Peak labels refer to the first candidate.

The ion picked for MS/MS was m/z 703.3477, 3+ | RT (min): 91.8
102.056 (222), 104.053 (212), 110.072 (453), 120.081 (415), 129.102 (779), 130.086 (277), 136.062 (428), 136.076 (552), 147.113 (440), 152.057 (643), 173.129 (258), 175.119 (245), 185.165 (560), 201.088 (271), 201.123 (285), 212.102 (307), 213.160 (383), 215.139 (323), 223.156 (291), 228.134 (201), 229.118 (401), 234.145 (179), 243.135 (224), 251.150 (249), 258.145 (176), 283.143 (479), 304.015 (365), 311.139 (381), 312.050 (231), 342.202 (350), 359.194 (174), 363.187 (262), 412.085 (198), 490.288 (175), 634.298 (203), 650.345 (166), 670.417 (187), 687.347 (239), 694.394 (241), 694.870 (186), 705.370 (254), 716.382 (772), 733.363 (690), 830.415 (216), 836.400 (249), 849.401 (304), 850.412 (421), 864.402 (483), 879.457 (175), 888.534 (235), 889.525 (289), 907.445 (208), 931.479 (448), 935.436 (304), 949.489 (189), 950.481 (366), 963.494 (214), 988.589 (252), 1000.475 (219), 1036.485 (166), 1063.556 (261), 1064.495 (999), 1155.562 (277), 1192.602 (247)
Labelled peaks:
* 147.11 = y1 +K
* 490.29 = y4 +LET
* 716.38 = y6 +PE
* 830.42 = y7 +N
* 931.48 = y8 +T
* 634.30 = b6
* 733.36 = b7 +V
* 864.40 = b8 +M
* 935.44 = b9 +A
* 1064.50 = b10 +E
* 129.10 = y1-H2O
* 130.09 = y1-NH3
* 359.19 = y3-H2O
* 850.41 = y16-H2O++
* 705.37 = a7
* 907.45 = a9
* 1036.49 = a10
* 102.06 = imm E
* 104.05 = imm M
* 120.08 = imm F
ID: SRFEGGVMAEITNPELETK, 0.99
Modifications: none
Elemental formula: C90H146N24O32S
Calculated monoisotopic mass: 2107.0256 Da
Species: Helicobacter cinaedi
Measured neutral mass: 2107.021 Da
Residues whose order the peaks leave open: S1-G6, P14-E15, L16-T18

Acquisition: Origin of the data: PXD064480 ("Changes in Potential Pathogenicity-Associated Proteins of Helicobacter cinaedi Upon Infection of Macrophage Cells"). The analysed material came from Helicobacter cinaedi CCUG 18818 = ATCC BAA-847. Sample conditions: strain: ATCC BAA-847. The peptides result from digestion with trypsin. These spectra were measured on Q Exactive HF.